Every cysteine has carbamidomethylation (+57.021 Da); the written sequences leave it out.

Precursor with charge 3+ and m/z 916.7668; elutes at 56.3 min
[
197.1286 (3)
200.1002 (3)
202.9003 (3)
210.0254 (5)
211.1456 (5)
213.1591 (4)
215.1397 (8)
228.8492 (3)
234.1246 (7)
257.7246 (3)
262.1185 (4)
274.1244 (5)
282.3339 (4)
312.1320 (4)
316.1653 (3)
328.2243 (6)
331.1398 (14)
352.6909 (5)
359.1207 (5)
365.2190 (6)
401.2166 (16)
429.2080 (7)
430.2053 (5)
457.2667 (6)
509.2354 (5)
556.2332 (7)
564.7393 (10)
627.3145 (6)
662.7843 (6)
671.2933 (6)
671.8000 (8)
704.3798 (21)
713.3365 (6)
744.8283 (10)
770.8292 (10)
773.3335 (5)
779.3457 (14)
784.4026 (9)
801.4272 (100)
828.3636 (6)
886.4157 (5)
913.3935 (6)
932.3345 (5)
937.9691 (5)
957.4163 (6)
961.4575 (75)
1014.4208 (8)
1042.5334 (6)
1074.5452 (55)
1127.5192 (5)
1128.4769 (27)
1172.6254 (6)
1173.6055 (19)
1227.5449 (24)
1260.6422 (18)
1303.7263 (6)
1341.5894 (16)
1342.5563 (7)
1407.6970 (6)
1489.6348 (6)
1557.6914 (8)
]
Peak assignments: 704.3798: y6, 352.6909: y6^2, 801.4272: y7 +P, 401.2166: y7^2, 961.4575: y8 +C, 1074.5452: y9 +I, 1173.6055: y10 +V, 1260.6422: y11 +S, 1407.6970: y12 +F, 429.2080: b6, 713.3365: b8 +FH, 828.3636: b9 +D, 957.4163: b10 +E, 1014.4208: b11 +G, 1128.4769: b12 +N, 564.7393: b12^2, 1227.5449: b13 +V, 1341.5894: b14 +N, 671.2933: b14^2, 744.8283: b15^2 +F, 784.4026: y7-NH3, 312.1320: b5-H2O, 556.2332: b12-NH3^2, 662.7843: b14-NH3^2, 1557.6914: b16-H2O, 779.3457: b16-H2O^2, 213.1591: int(VI), 234.1246: int(NF-CO), 262.1185: int(NF), 274.1244: int(IC), 365.2190: int(PPAV), 627.3145: int(PPAVFD), 671.8000: b14^2 M+1
Best match: SGGGAVFHDEGNVNFSVICPPAVFDR
Assignment confidence: high
Not ruled out: nothing close
Mods: only the fixed ones
Mass error: +0.9 ppm
Share of listed intensity explained: 78%
Bonds covered: 14 of 25
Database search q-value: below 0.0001
Neutral mass: 2747.279 Da

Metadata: organism=Fusarium graminearum. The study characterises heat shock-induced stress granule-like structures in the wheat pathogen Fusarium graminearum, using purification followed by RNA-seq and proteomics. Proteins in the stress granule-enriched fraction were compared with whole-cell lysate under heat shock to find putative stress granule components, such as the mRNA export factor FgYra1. Recorded for this sample: extract: stress granule-enriched fraction. The protease here was trypsin. Instrument = Q Exactive.